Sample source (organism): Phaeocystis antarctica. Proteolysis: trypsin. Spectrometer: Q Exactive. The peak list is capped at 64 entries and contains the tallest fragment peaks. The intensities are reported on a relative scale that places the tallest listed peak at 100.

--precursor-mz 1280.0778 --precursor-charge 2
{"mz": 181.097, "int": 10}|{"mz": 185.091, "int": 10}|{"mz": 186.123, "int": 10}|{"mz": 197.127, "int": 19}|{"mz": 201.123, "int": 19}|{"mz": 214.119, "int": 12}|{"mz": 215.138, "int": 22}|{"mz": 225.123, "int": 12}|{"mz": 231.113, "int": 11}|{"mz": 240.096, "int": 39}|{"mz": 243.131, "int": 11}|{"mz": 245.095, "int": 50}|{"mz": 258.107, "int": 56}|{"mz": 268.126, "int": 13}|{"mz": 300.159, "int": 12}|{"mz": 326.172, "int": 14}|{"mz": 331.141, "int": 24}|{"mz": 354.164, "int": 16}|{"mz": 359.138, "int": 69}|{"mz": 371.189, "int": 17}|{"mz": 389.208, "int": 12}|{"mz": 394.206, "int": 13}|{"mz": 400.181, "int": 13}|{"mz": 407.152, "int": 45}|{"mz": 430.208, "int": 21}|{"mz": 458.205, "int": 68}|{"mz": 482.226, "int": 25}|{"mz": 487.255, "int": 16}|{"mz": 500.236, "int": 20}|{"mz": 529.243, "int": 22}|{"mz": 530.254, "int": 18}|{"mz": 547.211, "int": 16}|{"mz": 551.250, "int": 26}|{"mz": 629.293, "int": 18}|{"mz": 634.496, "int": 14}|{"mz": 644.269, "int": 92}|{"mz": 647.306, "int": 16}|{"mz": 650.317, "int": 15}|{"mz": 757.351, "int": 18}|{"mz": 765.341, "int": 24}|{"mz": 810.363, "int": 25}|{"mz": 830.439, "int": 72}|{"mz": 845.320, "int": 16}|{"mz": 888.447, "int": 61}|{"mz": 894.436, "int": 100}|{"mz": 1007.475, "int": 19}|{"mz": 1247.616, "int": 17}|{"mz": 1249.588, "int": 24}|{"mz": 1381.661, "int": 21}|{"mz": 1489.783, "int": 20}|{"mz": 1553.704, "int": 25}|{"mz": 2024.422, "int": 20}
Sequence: EIEQFYNTQIEEM(+15.99)PM(+15.99)NVADLI (90%)
Modified residues: oxidation on M13 and oxidation on M15 | Calculated mass: 2558.1557 Da | Bonds covered: 5 of 20 | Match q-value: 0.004 | Organism: Phaeocystis antarctica | Order not shown by the fragments: E1-I2, E3-Q4, N7-M13, P14-I21
Fragment annotation:
888.447 y8
482.226 b4-H2O
810.363 b6
1249.588 b10-NH3
215.138 a2
500.236 b4
629.293 b5-H2O
647.306 b5
354.164 b3-H2O
225.123 b2-H2O
243.131 b2